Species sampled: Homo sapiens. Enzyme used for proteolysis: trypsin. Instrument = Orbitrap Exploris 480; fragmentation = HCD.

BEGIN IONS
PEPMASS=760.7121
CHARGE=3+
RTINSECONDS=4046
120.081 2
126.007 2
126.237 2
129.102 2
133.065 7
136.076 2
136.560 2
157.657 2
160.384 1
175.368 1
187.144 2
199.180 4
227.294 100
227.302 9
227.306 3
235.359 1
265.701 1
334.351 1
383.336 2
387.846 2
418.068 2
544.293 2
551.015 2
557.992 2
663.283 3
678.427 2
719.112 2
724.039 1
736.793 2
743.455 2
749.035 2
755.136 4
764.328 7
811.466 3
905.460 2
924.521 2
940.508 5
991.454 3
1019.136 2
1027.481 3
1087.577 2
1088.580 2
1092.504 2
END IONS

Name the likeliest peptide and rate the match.
LLEDRIAEFTTNLTEEEEK
Certainty: high

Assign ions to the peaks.
663.283,y5
764.328,y6 +T
991.454,y8 +NL
1092.504,y9 +T
1027.481,y17++
811.466,b7
940.508,b8 +E
1087.577,b9 +F
544.293,b9++
129.102,y1-H2O
199.180,a2
120.081,immonium F
1088.580,b9 13C